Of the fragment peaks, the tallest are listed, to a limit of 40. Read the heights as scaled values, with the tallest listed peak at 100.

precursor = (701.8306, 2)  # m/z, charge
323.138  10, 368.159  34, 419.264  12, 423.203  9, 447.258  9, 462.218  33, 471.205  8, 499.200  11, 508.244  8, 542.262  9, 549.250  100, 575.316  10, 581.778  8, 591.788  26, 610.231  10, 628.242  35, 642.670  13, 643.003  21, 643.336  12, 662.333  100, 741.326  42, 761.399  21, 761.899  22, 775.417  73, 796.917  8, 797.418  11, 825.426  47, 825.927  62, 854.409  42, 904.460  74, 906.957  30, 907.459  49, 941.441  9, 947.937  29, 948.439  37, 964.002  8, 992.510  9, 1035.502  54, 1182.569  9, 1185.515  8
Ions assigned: 462.22 is y4; 549.25 is y5; 662.33 is y6; 775.42 is y7; 904.46 is y8; 1035.50 is y9; 1182.57 is y10; 591.79 is y10(2+); 368.16 is b3; 499.20 is b4; 628.24 is b5; 741.33 is b6; 854.41 is b7; 941.44 is b8; 1185.52 is b10; 610.23 is b5-18; 471.21 is a4
Possible identities:
#1 YGFMEIISDEAK | high
Theoretical neutral mass: 1401.6486 Da
Precursor error: -1.4 ppm
Share of listed intensity explained: 59%
Bond coverage: 8 of 11
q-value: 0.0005
Stretches of unproven order: Y1-G2, D9-E10, A11-K12

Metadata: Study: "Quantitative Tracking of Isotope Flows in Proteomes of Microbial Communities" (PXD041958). Recorded for this sample: organism: acid mine drainage microbial community; material: biofilm; time: time point 0; setting: laboratory bioreactor, 40 °C, aerobic. The digestion used trypsin. Fragment spectra were generated by CID and measured on LTQ Orbitrap Velos.